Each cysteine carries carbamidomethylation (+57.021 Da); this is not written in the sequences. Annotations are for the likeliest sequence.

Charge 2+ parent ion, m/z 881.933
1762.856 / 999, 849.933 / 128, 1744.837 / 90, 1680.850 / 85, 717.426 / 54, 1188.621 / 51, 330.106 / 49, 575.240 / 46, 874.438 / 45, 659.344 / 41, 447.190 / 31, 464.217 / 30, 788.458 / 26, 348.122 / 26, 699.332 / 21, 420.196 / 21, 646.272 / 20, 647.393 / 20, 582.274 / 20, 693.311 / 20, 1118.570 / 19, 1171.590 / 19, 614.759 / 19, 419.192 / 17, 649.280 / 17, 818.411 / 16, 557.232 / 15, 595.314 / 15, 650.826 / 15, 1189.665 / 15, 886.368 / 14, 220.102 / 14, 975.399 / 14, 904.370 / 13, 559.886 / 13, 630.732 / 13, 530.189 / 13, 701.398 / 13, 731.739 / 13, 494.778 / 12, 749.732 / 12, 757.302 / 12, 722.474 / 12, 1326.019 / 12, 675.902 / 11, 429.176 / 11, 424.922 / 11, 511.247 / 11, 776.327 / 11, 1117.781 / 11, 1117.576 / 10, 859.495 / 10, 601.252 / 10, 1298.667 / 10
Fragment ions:
- 717.426: y6
- 788.458: y7
- 859.495: y8
- 494.778: y9 2+
- 1117.576: y10
- 1188.621: y11
- 348.122: b3
- 447.190: b4
- 575.240: b5
- 904.370: b8
- 975.399: b9
- 1171.590: y11-NH3
- 1298.667: y12-H2O
- 330.106: b3-H2O
- 429.176: b4-H2O
- 511.247: b5-CH4SO
- 557.232: b5-H2O
- 886.368: b8-H2O
- 419.192: a4
- 849.933: prec-CH4SO 2+
- 1762.856: prec
Suggested sequence: EAM[Oxidation]VQAEEAAAEITRK
ID confidence: secure, 99%
Modifications: oxidation on M3
Elemental formula: C72H123N21O28S
Theoretical neutral mass: 1761.8567 Da
Intensity explained: 69%
Backbone bonds with an ion: 8 of 15
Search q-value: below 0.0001
Protein match: Nucleolar protein 56 (NOP56, Q3SZ63)
Residues: 423-438
Protein's organism: Bos taurus
Measured neutral mass: 1761.851 Da

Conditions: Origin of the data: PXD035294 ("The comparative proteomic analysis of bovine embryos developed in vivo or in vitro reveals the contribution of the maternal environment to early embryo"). Organism of origin: Bos taurus. The sample: material: pool of 4 embryos; time: blastocyst. Protease: trypsin. The mass spectrometer was timsTOF.